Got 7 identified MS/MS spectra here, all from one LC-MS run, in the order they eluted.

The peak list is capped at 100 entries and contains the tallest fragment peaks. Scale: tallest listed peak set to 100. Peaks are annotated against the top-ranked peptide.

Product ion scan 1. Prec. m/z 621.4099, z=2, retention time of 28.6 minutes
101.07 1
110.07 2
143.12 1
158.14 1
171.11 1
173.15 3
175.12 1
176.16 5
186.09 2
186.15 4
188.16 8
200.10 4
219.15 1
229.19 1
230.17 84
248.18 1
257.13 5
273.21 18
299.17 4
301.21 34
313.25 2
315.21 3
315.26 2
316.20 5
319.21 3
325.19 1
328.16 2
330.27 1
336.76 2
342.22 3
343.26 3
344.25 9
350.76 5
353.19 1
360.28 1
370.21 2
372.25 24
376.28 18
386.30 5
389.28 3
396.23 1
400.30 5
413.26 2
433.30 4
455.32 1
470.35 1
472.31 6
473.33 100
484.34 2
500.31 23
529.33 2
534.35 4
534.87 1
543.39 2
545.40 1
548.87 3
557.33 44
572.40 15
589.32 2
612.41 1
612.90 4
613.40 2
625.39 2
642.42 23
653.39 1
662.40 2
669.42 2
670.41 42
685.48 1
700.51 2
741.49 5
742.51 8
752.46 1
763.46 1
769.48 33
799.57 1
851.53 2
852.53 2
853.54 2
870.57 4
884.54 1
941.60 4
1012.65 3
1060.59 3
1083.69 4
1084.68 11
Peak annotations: [(376.28, "y1 +K[+229.1629]"), (473.33, "y2 +P"), (572.40, "y3 +V"), (742.51, "y5 +GI"), (870.57, "y6 +Q"), (941.60, "y7 +A"), (301.21, "b1 +[+229.1629]-A"), (372.25, "b2 +A"), (500.31, "b3 +Q"), (557.33, "b4 +G"), (670.41, "b5 +I"), (769.48, "b6 +V"), (455.32, "y2-H2O"), (853.54, "y6-NH3"), (653.39, "b5-NH3"), (752.46, "b6-NH3"), (273.21, "a1"), (344.25, "a2"), (472.31, "a3"), (529.33, "a4"), (642.42, "a5"), (741.49, "a6"), (612.90, "parent-NH3++"), (143.12, "int GI-CO"), (171.11, "int GI"), (186.09, "int QG"), (200.10, "int AQ"), (257.13, "int AQG"), (299.17, "int QGI"), (370.21, "int AQGI"), (101.07, "immonium Q"), (230.17, "whole tag")]
Plausible peptides:
- [+229.1629]-AAQGIVPK[+229.1629] (99%)
Mods: a TMT 6/10/11-plex tag on the N-terminus and a TMT 6/10/11-plex tag on K8 | Calculated mass: 1240.7909 Da | Precursor mass error: +11.5 ppm

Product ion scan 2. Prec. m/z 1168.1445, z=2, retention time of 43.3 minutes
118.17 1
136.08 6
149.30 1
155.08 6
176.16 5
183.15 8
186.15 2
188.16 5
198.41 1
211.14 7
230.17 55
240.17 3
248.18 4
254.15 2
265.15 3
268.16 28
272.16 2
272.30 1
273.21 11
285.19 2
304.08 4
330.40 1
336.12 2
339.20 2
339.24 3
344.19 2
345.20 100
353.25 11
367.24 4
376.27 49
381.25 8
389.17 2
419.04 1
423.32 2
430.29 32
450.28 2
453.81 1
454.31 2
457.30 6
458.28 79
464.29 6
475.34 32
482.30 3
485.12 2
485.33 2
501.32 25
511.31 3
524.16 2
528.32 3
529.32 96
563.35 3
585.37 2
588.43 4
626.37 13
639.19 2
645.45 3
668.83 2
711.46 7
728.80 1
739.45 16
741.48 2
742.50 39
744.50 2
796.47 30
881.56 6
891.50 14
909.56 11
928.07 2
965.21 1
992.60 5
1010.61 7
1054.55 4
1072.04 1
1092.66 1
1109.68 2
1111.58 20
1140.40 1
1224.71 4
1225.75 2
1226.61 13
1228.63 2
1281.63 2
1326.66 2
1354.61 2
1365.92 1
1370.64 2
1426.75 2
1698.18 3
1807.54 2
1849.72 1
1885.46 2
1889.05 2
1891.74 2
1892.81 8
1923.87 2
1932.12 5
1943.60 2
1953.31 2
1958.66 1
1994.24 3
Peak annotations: [(376.27, "y1 +K[+229.1629]"), (475.34, "y2 +V"), (588.43, "y3 +I"), (645.45, "y4 +G"), (742.50, "y5 +P"), (891.50, "y6 +C[+45.9877]"), (1054.55, "y7 +Y"), (1111.58, "y8 +G"), (1226.61, "y9 +N[+0.9840]"), (345.20, "b1 +[+229.1629]-D"), (458.28, "b2 +L"), (529.32, "b3 +A"), (626.37, "b4 +P"), (739.45, "b5 +L"), (796.47, "b6 +G"), (909.56, "b7 +I"), (1010.61, "b8 +T"), (1109.68, "b9 +V"), (1224.71, "b10 +N[+0.9840]"), (511.31, "b3-H2O"), (992.60, "b8-H2O"), (430.29, "a2"), (501.32, "a3"), (711.46, "a5"), (881.56, "a7"), (155.08, "int PG"), (183.15, "int PL-CO"), (211.14, "int PL"), (254.15, "int GIT-H2O"), (268.16, "int PLG"), (272.16, "int GIT"), (304.08, "int C[+45.9877]PG"), (336.12, "int N[+0.9840]GY"), (367.24, "int PGIV"), (381.25, "int PLGI"), (482.30, "int PLGIT"), (485.12, "int N[+0.9840]GYC[+45.9877]"), (136.08, "immonium Y"), (230.17, "whole tag")]
Plausible peptides:
- [+229.1629]-DLAPLGITVN[+0.9840]GYC[+45.9877]PGIVK[+229.1629] (90%)

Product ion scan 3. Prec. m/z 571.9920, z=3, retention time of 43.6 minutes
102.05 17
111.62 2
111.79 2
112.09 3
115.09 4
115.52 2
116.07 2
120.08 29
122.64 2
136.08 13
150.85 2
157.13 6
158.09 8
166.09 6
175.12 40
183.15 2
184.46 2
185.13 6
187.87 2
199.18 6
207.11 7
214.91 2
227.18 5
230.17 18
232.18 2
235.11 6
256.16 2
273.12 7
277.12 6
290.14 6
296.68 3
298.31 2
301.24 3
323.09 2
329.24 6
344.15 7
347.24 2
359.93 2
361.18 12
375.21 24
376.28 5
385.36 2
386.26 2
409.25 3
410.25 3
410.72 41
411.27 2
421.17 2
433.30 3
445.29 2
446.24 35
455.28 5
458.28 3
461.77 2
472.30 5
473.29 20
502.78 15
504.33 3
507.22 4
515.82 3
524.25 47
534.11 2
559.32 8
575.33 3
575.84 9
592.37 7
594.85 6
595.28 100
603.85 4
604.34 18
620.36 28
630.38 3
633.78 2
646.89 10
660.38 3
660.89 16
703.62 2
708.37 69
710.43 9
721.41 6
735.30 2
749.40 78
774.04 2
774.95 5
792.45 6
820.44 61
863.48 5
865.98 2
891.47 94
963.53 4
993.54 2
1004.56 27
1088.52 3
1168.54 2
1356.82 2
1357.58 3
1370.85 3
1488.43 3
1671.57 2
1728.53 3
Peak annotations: [(175.12, "y1 +R"), (290.14, "y2 +D"), (361.18, "y3 +A"), (524.25, "y4 +Y"), (595.28, "y5 +A"), (708.37, "y6 +L"), (963.53, "y9 +AAL"), (329.24, "b1 +[+229.1629]-V"), (386.26, "b2 +G"), (473.29, "b3 +S"), (620.36, "b4 +F"), (749.40, "b5 +E"), (820.44, "b6 +A"), (891.47, "b7 +A"), (1004.56, "b8 +L"), (158.09, "y1-NH3"), (273.12, "y2-NH3"), (344.15, "y3-NH3"), (507.22, "y4-NH3"), (455.28, "b3-H2O"), (301.24, "a1"), (445.29, "a3"), (721.41, "a5"), (792.45, "a6"), (863.48, "a7"), (157.13, "int AL-CO"), (185.13, "int AL"), (199.18, "int LL-CO"), (207.11, "int SF-CO"), (227.18, "int LL"), (235.11, "int SF"), (256.16, "int AAL"), (277.12, "int FE"), (421.17, "int GSFE"), (102.05, "immonium E"), (112.09, "immonium R-NH3"), (120.08, "immonium F"), (136.08, "immonium Y"), (230.17, "whole tag")]
Plausible peptides:
- [+229.1629]-VGSFEAALLAYADR picked at isotope +2 (90%)
Mods: a TMT 6/10/11-plex tag on the N-terminus | Calculated mass: 1710.9144 Da

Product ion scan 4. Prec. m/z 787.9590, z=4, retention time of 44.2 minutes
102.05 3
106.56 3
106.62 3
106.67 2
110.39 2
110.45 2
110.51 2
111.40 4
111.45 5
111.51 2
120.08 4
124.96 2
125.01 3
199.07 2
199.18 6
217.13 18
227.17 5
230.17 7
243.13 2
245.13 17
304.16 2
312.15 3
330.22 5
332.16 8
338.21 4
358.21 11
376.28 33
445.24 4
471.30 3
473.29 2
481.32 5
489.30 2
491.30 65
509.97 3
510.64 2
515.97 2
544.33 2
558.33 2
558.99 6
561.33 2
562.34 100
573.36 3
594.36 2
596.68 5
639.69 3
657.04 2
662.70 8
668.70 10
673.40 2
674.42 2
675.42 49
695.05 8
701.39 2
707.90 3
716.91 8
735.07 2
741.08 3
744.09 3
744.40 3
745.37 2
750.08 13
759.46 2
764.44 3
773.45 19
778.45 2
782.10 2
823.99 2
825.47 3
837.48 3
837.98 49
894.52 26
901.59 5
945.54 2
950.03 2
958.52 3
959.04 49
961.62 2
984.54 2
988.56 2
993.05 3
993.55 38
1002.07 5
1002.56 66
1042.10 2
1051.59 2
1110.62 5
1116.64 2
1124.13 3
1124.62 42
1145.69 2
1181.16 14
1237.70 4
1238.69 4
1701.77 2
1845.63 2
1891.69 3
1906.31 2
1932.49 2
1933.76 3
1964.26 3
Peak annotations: [(376.28, "y1 +K[+229.1629]"), (491.30, "y2 +D"), (562.34, "y3 +A"), (675.42, "y4 +L"), (338.21, "y4++"), (901.59, "y6 +IL"), (573.36, "y8++ +PF"), (961.62, "b4"), (481.32, "b4++"), (594.36, "b6++ +PE"), (673.40, "b8++ +TG"), (716.91, "b9++ +S"), (773.45, "b10++ +I"), (837.98, "b11++ +E"), (894.52, "b12++ +L"), (959.04, "b13++ +E"), (1002.56, "b14++ +S"), (1124.62, "b16++ +PF"), (1181.16, "b17++ +I"), (1237.70, "b18++ +L"), (473.29, "y2-H2O"), (544.33, "y3-H2O"), (707.90, "b9-H2O++"), (764.44, "b10-H2O++"), (950.03, "b13-H2O++"), (993.55, "b14-H2O++"), (199.18, "int IL-CO"), (217.13, "int PF-CO"), (227.17, "int IL"), (243.13, "int IE"), (245.13, "int PF"), (332.16, "int SPF"), (358.21, "int PFI"), (445.24, "int SPFI"), (471.30, "int PFIL"), (102.05, "immonium E"), (120.08, "immonium F"), (230.17, "whole tag")]
Plausible peptides:
- [+229.1629]-FINK[+229.1629]PETGSIELESPFILLADK[+229.1629] (90%)
Mods: a TMT 6/10/11-plex tag on the N-terminus, a TMT 6/10/11-plex tag on K4 and a TMT 6/10/11-plex tag on K22 | Calculated mass: 3147.8040 Da | Precursor mass error: +0.9 ppm

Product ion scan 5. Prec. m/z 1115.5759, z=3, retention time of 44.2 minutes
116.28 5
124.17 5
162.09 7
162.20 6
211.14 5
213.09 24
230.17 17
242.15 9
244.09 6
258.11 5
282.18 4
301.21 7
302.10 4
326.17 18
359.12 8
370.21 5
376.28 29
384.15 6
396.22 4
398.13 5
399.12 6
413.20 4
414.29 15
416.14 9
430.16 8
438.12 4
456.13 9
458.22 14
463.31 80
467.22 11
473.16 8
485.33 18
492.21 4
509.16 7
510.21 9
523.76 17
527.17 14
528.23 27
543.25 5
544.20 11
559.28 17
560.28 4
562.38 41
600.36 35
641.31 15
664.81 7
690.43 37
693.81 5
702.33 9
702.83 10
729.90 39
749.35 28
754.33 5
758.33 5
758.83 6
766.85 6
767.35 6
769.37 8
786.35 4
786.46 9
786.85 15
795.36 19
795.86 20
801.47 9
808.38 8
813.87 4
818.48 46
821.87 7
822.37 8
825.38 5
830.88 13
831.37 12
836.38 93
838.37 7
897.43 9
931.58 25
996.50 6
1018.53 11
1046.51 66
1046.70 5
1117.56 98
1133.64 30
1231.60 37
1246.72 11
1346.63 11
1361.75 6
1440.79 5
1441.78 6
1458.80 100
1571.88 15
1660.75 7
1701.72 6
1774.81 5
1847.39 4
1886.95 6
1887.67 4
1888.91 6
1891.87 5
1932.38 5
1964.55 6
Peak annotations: [(376.28, "y1 +K[+229.1629]"), (463.31, "y2 +S"), (562.38, "y3 +V"), (690.43, "y4 +Q"), (931.58, "y6 +IQ"), (1133.64, "y8 +SD"), (1246.72, "y9 +L"), (1361.75, "y10 +D"), (1458.80, "y11 +P"), (729.90, "y11++"), (1571.88, "y12 +L"), (301.21, "b1 +[+229.1629]-A"), (414.29, "b2 +L"), (485.33, "b3 +A"), (600.36, "b4 +D"), (749.35, "b5 +C[+45.9877]"), (836.38, "b6 +S"), (1117.56, "b9 +PLA"), (1231.60, "b10 +N"), (1346.63, "b11 +N[+0.9840]"), (1660.75, "b15"), (801.47, "y5-NH3"), (1440.79, "y11-H2O"), (1441.78, "y11-NH3"), (808.38, "a6"), (211.14, "int PL"), (213.09, "int PD"), (242.15, "int IQ"), (244.09, "int GEG"), (258.11, "int EGA"), (282.18, "int PLA"), (302.10, "int N[+0.9840]GE"), (326.17, "int LPD"), (359.12, "int N[+0.9840]GEG"), (370.21, "int IQQ"), (396.22, "int PLAN"), (416.14, "int NN[+0.9840]GE"), (528.23, "int PDLSD"), (641.31, "int PDLSDI"), (230.17, "whole tag")]
Plausible peptides:
- [+229.1629]-ALADC[+45.9877]SPLANN[+0.9840]GEGALLPDLSDIQQVSK[+229.1629] (90%)

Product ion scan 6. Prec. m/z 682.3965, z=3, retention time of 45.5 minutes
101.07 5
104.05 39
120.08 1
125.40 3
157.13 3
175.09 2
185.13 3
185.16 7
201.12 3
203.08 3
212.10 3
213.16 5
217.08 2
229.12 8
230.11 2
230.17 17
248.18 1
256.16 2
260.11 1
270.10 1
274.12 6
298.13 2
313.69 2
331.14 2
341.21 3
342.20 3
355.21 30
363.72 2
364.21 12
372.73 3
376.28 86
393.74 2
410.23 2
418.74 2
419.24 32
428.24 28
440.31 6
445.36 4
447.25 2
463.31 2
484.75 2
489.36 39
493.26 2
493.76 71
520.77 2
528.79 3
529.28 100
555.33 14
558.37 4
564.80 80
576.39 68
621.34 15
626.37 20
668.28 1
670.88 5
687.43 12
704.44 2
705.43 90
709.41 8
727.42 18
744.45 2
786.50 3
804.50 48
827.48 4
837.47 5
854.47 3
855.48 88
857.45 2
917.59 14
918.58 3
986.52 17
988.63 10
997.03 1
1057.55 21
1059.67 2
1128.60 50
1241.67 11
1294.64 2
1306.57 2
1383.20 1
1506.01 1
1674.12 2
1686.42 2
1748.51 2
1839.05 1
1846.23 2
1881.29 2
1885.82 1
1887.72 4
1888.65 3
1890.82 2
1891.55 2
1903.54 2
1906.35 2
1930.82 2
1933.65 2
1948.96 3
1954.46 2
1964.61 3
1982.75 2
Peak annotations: [(376.28, "y1 +K[+229.1629]"), (489.36, "y2 +L"), (576.39, "y3 +S"), (705.43, "y4 +E"), (804.50, "y5 +V"), (917.59, "y6 +L"), (988.63, "y7 +A"), (440.31, "b2 +[+229.1629]-PL"), (555.33, "b3 +D"), (626.37, "b4 +A"), (727.42, "b5 +T"), (855.48, "b6 +Q"), (986.52, "b7 +M"), (1057.55, "b8 +A"), (1128.60, "b9 +A"), (1241.67, "b10 +L"), (687.43, "y4-H2O"), (393.74, "y5-H2O++"), (709.41, "b5-H2O"), (837.47, "b6-H2O"), (827.48, "a6"), (157.13, "int AL-CO"), (175.09, "int MA-CO"), (185.13, "int AL"), (185.16, "int LV-CO"), (201.12, "int SL"), (203.08, "int MA"), (212.10, "int TQ-H2O"), (213.16, "int LV"), (217.08, "int ES"), (229.12, "int LD"), (230.11, "int TQ"), (256.16, "int AAL"), (260.11, "int QM"), (274.12, "int MAA"), (331.14, "int QMA"), (342.20, "int LVE"), (101.07, "immonium Q"), (104.05, "immonium M"), (230.17, "whole tag")]
Plausible peptides:
- [+229.1629]-PLDATQMAALVESLK[+229.1629] (99%)
Mods: a TMT 6/10/11-plex tag on the N-terminus and a TMT 6/10/11-plex tag on K15 | Calculated mass: 2044.1644 Da | Precursor mass error: +1.6 ppm

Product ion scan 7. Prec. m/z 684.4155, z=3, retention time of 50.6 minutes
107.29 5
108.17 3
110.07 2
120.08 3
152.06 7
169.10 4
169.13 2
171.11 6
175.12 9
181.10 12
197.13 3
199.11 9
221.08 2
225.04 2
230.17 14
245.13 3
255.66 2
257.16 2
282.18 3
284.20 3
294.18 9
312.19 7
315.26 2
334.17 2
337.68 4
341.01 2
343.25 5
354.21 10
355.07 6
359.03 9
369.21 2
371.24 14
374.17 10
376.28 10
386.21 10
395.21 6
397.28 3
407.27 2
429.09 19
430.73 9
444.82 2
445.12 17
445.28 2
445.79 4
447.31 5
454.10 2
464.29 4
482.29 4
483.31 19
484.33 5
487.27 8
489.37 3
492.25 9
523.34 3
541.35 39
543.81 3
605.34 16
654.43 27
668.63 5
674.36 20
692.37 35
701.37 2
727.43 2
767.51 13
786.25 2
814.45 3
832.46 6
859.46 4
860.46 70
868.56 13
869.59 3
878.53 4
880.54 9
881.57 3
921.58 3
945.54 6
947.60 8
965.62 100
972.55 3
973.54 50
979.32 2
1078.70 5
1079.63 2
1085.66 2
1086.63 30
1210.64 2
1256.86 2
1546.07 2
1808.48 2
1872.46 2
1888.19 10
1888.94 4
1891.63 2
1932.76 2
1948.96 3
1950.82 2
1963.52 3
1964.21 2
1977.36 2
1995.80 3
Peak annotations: [(175.12, "y1 +R"), (371.24, "y3 +PV"), (484.33, "y4 +I"), (541.35, "y5 +G"), (654.43, "y6 +L"), (767.51, "y7 +I"), (868.56, "y8 +T"), (965.62, "y9 +P"), (483.31, "y9++"), (1078.70, "y10 +L"), (343.25, "b1 +[+229.1629]-I"), (492.25, "b2 +C[+45.9877]"), (605.34, "b3 +I"), (692.37, "b4 +S"), (860.46, "b6 +PA"), (973.54, "b7 +L"), (1086.63, "b8 +L"), (257.16, "y2-NH3"), (354.21, "y3-NH3"), (947.60, "y9-H2O"), (674.36, "b4-H2O"), (315.26, "a1"), (832.46, "a6"), (945.54, "a7"), (169.10, "int PA"), (169.13, "int PV-CO"), (171.11, "int LG"), (181.10, "int PT-H2O"), (197.13, "int PV"), (199.11, "int PT"), (282.18, "int PAL"), (284.20, "int ILG"), (294.18, "int LPT-H2O"), (312.19, "int LPT"), (369.21, "int ISPA"), (397.28, "int ILGI"), (230.17, "whole tag")]
Plausible peptides:
- [+229.1629]-IC[+45.9877]ISPALLPTILGIPVR (90%)

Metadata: A single TMT-labelled proteomics run of an Erwinia sample, apparently testing acquisition settings (Top10 HCD, isolation width 2, stepped collision energy 45, 60 min gradient). Peptides were produced with trypsin as the protease. Fragmentation technique: HCD.